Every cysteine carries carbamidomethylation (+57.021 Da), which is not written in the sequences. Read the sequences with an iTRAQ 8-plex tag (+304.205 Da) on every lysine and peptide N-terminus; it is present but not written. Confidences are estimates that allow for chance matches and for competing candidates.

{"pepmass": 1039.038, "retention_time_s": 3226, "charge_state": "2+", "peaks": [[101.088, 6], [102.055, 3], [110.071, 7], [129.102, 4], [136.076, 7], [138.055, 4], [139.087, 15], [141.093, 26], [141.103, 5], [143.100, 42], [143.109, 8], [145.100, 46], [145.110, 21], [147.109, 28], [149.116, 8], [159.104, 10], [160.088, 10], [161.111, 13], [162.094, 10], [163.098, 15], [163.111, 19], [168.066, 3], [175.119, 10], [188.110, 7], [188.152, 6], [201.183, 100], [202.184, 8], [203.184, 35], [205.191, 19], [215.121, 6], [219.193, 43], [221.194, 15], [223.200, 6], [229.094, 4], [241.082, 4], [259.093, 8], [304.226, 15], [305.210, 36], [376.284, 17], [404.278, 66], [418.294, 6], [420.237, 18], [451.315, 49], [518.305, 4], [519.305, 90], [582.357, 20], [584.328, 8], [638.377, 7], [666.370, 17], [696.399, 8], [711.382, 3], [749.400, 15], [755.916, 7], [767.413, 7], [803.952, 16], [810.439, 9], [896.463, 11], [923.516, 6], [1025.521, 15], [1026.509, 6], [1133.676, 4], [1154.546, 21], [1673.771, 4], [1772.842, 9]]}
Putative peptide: VDFTEEEINNMK (0.99)
Mods: only the fixed ones
Monoisotopic mass: 2076.0659 Da
Measured neutral mass: 2076.061 Da
Peak identities:
y1 451.315
y2 582.357
y3 696.399
y4 810.439
y5 923.516
y11 1673.771
b1 404.278
b2 519.305
b3 666.370
b4 767.413
b5 896.463
b6 1025.521
b7 1154.546
b4-H2O 749.400
a1 376.284
a3 638.377
immonium E 102.055
tag ion 305.210

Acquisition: Organism: Homo sapiens. The protein sample was treated with trypsin for digestion. MS used: Q Exactive.